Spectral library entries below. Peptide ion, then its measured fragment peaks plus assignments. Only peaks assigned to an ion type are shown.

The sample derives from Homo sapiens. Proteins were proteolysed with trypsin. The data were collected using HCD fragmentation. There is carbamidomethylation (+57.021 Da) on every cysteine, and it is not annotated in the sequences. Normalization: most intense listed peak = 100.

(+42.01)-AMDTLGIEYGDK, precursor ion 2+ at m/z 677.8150
102.056 <13%> = Imm-E
104.053 <100%> = Imm-M
129.102 <68%> = y1-18
130.087 <11%> = y1-17
136.076 <48%> = Imm-Y
147.113 <29%> = y1
245.097 <16%> = b2
300.156 <10%> = internal GIE
319.163 <26%> = y3
360.120 <27%> = b3
443.159 <11%> = b4-18
482.225 <39%> = y4
611.269 <34%> = y5
724.344 <13%> = y6
781.375 <79%> = y7
894.448 <11%> = y8
Probability: 0.99